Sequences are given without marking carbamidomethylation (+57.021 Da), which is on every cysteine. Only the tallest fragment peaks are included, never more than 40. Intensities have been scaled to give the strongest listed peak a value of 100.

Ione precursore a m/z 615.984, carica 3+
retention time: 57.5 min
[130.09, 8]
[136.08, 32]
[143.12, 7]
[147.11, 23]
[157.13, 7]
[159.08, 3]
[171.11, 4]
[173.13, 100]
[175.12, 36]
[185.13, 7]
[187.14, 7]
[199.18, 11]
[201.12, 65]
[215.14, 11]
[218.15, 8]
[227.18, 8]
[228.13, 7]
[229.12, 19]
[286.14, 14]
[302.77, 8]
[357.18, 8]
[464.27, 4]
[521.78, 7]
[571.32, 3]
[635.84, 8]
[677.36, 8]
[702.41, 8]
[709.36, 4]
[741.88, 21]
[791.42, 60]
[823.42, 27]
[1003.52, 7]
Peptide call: TVVEM[Oxidation]Q[Deamidated]VDEIGPSLRR, 90%
Modified residues: oxidation on M5 and deamidation on Q6
Chemical formula: C77H132N22O28S
Theoretical neutral mass: 1844.9302 Da
Matched intensity: 64%
Cleavages seen: 7 of 15
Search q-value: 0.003
Marked peaks:
143.12	int. IG-CO
171.11	int. IG
173.13	a2
175.12	y1
201.12	b2
229.12	int. VE
464.27	y8 2+
521.78	y9 2+
571.32	y10 2+
635.84	y11 2+
677.36	y12-CH4SO 2+
709.36	y12 2+
791.42	y14-CH4SO 2+
823.42	y14 2+

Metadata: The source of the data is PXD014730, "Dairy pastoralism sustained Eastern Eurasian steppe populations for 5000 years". Experimental condition: organism: Homo sapiens (ancient); material: dental calculus; extract: demineralized, SP3 protein extraction. Cleaved with trypsin. Spectra from Q Exactive.